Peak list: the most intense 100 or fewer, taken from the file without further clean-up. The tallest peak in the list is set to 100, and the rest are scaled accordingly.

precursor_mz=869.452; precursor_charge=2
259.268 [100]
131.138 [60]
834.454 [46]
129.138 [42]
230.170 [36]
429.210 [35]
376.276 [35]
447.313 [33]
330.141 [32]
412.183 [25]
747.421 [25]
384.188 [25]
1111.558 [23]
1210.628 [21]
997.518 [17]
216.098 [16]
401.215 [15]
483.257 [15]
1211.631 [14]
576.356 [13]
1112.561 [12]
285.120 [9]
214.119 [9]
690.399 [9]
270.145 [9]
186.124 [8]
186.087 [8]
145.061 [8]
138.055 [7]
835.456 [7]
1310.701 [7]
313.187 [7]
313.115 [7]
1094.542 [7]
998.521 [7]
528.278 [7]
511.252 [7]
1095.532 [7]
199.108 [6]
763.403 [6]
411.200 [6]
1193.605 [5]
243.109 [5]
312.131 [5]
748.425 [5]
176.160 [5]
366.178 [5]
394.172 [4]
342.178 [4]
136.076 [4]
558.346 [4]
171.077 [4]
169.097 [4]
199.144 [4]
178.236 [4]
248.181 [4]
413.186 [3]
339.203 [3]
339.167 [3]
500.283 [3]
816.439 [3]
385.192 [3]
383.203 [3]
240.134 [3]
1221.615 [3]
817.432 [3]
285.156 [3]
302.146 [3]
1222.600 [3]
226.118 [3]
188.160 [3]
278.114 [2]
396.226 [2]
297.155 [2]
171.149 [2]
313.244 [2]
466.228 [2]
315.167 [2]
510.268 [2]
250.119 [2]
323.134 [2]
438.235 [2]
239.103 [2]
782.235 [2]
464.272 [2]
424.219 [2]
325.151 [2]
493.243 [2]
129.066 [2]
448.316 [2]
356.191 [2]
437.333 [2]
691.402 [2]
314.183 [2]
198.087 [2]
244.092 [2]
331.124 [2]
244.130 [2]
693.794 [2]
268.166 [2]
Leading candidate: SGANVVVNYSGNEAK(tmt)
Reliability: confident
Close rivals: n/a
Formula: C71[13C]4H121N20[15N]O26 | Calculated monoisotopic mass: 1736.8896 Da | Intensity explained: 70% | Stretches of unproven order: S1-G2
Ion assignments: [(129.066, "internal GA"), (129.138, "tag reporter"), (131.138, "tag reporter"), (136.076, "imm. Y"), (145.061, "b2"), (171.149, "internal VV-28"), (186.087, "internal AN"), (186.124, "internal NV-28"), (198.087, "b3-18"), (199.144, "internal VV"), (214.119, "internal NV"), (216.098, "b3"), (230.170, "tag ion"), (243.109, "internal GAN"), (244.092, "internal NE"), (250.119, "internal NY-28"), (278.114, "internal NY"), (285.156, "internal ANV"), (302.146, "a4"), (312.131, "b4-18"), (313.115, "b4-17"), (313.187, "internal NVV"), (330.141, "b4"), (342.178, "internal GANV"), (376.276, "y1"), (401.215, "a5"), (411.200, "b5-18"), (412.183, "b5-17"), (413.186, "b5-17 isotope"), (429.210, "b5"), (447.313, "y2"), (448.316, "y2 isotope"), (500.283, "a6"), (510.268, "b6-18"), (511.252, "b6-17"), (528.278, "b6"), (558.346, "y3-18"), (576.356, "y3"), (690.399, "y4"), (691.402, "y4 isotope"), (747.421, "y5"), (748.425, "y5 isotope"), (816.439, "y6-18"), (817.432, "y6-17"), (834.454, "y6"), (835.456, "y6 isotope"), (997.518, "y7"), (998.521, "y7 isotope"), (1094.542, "y8-17"), (1111.558, "y8"), (1112.561, "y8 isotope"), (1193.605, "y9-17"), (1210.628, "y9"), (1211.631, "y9 isotope")]

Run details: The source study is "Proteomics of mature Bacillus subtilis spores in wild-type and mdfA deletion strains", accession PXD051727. Sample organism: Bacillus subtilis PY79. Spores lysed in 8 M urea, reduced with TCEP, alkylated with chloroacetamide, digested with LysC and trypsin, C18 desalted, TMT10plex labelled, high-pH reversed-phase fractionated into 8 fractions; nano-UPLC C18 with Orbitrap Fusion Lumos HCD data-dependent acquisition. Experimental condition: strain: PY79; material: mature spores; extract: high pH reversed-phase peptide fraction; fraction: 2. Protein digestion was performed with trypsin.